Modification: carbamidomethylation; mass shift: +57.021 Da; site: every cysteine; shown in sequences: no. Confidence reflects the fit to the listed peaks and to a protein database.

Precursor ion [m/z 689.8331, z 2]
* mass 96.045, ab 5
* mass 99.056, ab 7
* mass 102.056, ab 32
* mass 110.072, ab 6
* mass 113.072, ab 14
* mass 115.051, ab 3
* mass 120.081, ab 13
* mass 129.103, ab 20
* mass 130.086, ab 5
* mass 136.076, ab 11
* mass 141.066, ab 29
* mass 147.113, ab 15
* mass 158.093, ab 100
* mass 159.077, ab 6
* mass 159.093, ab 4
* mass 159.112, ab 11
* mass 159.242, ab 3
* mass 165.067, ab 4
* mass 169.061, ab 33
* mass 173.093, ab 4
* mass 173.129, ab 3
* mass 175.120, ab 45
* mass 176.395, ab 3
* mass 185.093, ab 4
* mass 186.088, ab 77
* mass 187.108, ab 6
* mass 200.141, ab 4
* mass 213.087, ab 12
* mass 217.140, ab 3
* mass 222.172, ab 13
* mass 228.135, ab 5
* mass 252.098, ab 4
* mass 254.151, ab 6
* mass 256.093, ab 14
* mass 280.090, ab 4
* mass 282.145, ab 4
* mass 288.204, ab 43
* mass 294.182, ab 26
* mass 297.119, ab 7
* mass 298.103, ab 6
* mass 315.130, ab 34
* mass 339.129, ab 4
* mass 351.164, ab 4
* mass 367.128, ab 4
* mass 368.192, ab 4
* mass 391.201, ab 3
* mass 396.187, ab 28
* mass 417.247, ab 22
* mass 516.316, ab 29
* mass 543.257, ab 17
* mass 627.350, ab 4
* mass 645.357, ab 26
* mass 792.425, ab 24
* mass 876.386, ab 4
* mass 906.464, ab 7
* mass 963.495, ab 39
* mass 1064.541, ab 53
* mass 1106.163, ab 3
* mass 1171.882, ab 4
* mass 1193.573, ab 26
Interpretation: NAETGNFEVEIR
Conf.: confident
Molecular formula: C58H91N17O22; Monoisotopic mass: 1377.6525 Da; Cleavages seen: 10 of 11; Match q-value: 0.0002; Species: Sordaria macrospora; Measured neutral mass: 1377.652 Da
Explained peaks:
* mass 96.045, ab 5, ann ?
* mass 99.056, ab 7, ann ?
* mass 102.056, ab 32, ann E immonium
* mass 110.072, ab 6, ann ?
* mass 113.072, ab 14, ann ?
* mass 115.051, ab 3, ann ?
* mass 120.081, ab 13, ann F immonium
* mass 129.103, ab 20, ann ?
* mass 130.086, ab 5, ann ?
* mass 136.076, ab 11, ann ?
* mass 141.066, ab 29, ann internal TG-H2O
* mass 147.113, ab 15, ann ?
* mass 158.093, ab 100, ann a2
* mass 159.077, ab 6, ann internal TG
* mass 159.093, ab 4, ann ?
* mass 159.112, ab 11, ann ?
* mass 159.242, ab 3, ann ?
* mass 165.067, ab 4, ann ?
* mass 169.061, ab 33, ann b2-NH3
* mass 173.093, ab 4, ann ?
* mass 173.129, ab 3, ann ?
* mass 175.120, ab 45, ann y1
* mass 176.395, ab 3, ann ?
* mass 185.093, ab 4, ann ?
* mass 186.088, ab 77, ann b2
* mass 187.108, ab 6, ann ?
* mass 200.141, ab 4, ann ?
* mass 213.087, ab 12, ann ?
* mass 217.140, ab 3, ann ?
* mass 222.172, ab 13, ann ?
* mass 228.135, ab 5, ann ?
* mass 252.098, ab 4, ann ?
* mass 254.151, ab 6, ann ?
* mass 256.093, ab 14, ann ?
* mass 280.090, ab 4, ann ?
* mass 282.145, ab 4, ann ?
* mass 288.204, ab 43, ann y2
* mass 294.182, ab 26, ann ?
* mass 297.119, ab 7, ann b3-H2O
* mass 298.103, ab 6, ann b3-NH3
* mass 315.130, ab 34, ann b3
* mass 339.129, ab 4, ann ?
* mass 351.164, ab 4, ann ?
* mass 367.128, ab 4, ann ?
* mass 368.192, ab 4, ann ?
* mass 391.201, ab 3, ann ?
* mass 396.187, ab 28, ann ?
* mass 417.247, ab 22, ann y3
* mass 516.316, ab 29, ann y4
* mass 543.257, ab 17, ann ?
* mass 627.350, ab 4, ann y5-H2O
* mass 645.357, ab 26, ann y5
* mass 792.425, ab 24, ann y6
* mass 876.386, ab 4, ann ?
* mass 906.464, ab 7, ann y7
* mass 963.495, ab 39, ann y8
* mass 1064.541, ab 53, ann y9
* mass 1106.163, ab 3, ann ?
* mass 1171.882, ab 4, ann ?
* mass 1193.573, ab 26, ann y10

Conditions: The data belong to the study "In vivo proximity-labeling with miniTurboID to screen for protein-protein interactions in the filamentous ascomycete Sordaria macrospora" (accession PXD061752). The origin of the sample is Sordaria macrospora. The sample: material: mycelium, biotin affinity-enriched proteins; medium: Biomalt maize medium. The proteins were cleaved with trypsin. The data come from Q Exactive HF. Multiply charged fragments may be listed at their singly charged m/z, since the data were charge-deconvoluted.